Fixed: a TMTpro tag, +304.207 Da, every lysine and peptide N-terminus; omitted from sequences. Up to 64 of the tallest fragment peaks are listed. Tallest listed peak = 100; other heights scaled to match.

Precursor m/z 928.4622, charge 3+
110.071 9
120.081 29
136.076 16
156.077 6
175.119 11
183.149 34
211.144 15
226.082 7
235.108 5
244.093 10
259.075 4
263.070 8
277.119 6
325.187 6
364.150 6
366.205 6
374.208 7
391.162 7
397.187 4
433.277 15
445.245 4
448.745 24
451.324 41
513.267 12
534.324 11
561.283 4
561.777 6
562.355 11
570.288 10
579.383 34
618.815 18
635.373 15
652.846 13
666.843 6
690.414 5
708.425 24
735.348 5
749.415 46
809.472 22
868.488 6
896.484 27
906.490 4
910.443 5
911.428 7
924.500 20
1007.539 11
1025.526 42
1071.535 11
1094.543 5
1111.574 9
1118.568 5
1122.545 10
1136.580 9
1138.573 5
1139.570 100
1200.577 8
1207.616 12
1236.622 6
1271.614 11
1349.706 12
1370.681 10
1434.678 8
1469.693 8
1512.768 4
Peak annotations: 451.324 y1, 579.383 y2, 708.425 y3, 809.472 y4, 924.500 y5, 1071.535 y6, 1200.577 y7, 1271.614 y8, 1434.678 y9, 433.277 b1, 534.324 b2, 635.373 b3, 749.415 b4, 896.484 b5, 1025.526 b6, 1139.570 b7, 1236.622 b8, 1349.706 b9, 1512.768 b10, 562.355 y2-NH3, 690.414 y3-H2O, 906.490 y5-H2O, 1007.539 y6-CH4SO, 1136.580 y7-CH4SO, 1207.616 y8-CH4SO, 1370.681 y9-CH4SO, 1122.545 b7-NH3, 868.488 a5, 1111.574 a7, 183.149 internal PI-CO, 211.144 internal PI, 226.082 internal EN-H2O, 235.108 internal YA, 244.093 internal EN, 263.070 internal M(ox)D, 277.119 internal FE, 325.187 internal NPI, 364.150 internal YAE, 374.208 internal PIY, 391.162 internal NFE, 445.245 internal PIYA, 120.081 imm F, 136.076 imm Y
ID: QTTNFENPIYAEM(ox)DTEQK (0.99)
Modified residues: oxidation on M13
Molecular formula: C108[13C]14H189N25[15N]4O42S
Theoretical neutral mass: 2782.3617 Da
Precursor mass error: +1.1 ppm
Share of listed intensity explained: 80%
Bond coverage: 17 of 17
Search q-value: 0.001
Source protein: Low-density lipoprotein receptor-related protein 2 (Lrp2, A2ARV4)
Residues: 4597-4614
Taxon: Mus musculus
Neutral mass: 2782.365 Da
Stretches of unproven order: none

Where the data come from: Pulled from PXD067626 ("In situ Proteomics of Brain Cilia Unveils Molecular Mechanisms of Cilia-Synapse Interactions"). Sampled organism(s): Mus musculus. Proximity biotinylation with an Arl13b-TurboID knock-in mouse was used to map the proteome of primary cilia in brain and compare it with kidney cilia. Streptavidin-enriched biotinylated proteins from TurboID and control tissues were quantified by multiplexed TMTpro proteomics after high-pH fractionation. Recorded for this sample: extract: streptavidin-enriched biotinylated proteins; fraction: fraction 3. Protease used: trypsin. Fragmentation type: HCD.